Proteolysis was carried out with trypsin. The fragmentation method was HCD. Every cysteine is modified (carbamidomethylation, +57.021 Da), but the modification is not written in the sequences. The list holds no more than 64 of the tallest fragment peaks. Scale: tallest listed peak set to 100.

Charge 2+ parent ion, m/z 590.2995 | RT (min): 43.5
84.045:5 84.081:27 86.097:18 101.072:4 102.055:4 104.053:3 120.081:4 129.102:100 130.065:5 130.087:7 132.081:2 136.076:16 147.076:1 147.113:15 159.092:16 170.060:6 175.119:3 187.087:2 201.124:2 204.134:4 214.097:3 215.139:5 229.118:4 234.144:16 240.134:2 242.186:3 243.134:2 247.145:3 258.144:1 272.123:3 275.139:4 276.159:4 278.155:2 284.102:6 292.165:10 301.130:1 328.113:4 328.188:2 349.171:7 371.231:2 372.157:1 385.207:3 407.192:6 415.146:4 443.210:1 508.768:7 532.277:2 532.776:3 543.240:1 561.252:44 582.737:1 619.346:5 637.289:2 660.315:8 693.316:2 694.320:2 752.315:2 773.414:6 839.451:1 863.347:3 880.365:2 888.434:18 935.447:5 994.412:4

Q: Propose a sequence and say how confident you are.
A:
  YKDLVPDN(+0.98)SK - 99%

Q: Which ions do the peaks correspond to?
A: 84.081 -> K-NH3 immonium, 86.097 -> L/I immonium, 129.102 -> y1-H2O, 130.087 -> y1-NH3, 136.076 -> Y immonium, 147.113 -> y1, 201.124 -> internal-DL-CO, 229.118 -> internal-DL, 234.144 -> y2, 272.123 -> y5-H2O(2+), 275.139 -> b2-NH3, 292.165 -> b2, 328.113 -> internal-PDN(+0.98), 328.188 -> internal-DLV, 349.171 -> y3, 407.192 -> b3, 415.146 -> internal-PDN(+0.98)S, 508.768 -> y9(2+), 543.240 -> y5-H2O, 561.252 -> y5, 619.346 -> b5, 660.315 -> y6, 773.414 -> y7, 888.434 -> y8

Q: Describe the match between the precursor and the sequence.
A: Theory gives m/z 590.2982; the error is then +2.1 ppm.

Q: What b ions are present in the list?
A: b2, b3 and b5.

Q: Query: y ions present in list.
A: y1, y2, y3, y5, y6, y7, y8 and y9.